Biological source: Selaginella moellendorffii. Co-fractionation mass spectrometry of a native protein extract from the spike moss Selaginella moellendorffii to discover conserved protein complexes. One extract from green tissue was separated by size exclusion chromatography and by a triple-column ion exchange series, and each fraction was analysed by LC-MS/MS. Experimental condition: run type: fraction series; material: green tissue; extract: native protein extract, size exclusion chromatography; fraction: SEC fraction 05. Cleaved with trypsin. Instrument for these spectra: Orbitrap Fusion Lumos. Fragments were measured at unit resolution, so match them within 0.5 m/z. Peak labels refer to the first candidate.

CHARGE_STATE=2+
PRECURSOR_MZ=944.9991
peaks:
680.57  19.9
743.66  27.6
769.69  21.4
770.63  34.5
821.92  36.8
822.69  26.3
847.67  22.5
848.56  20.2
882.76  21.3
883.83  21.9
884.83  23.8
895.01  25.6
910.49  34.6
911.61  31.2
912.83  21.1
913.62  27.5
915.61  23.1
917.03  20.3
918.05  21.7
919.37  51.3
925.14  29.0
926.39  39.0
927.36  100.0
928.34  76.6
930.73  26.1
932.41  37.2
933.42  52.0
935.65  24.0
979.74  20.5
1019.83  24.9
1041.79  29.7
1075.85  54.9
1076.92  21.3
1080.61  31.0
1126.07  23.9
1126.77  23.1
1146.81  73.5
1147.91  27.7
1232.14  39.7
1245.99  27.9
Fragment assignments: y_10 (1075.85), y_11 (1146.81), y_12 (1245.99), b_7 (743.66), b_10 (1041.79), y_10 isotope (1076.92), y_11 isotope (1147.91)
Peptide: DSLSQLVANLTEESALAK
Certainty: 0.90
Intensity explained: 20%
Observed mass: 1887.984 Da
Order not fixed by the main ion series: D1-L6, N9-L10, T11-K18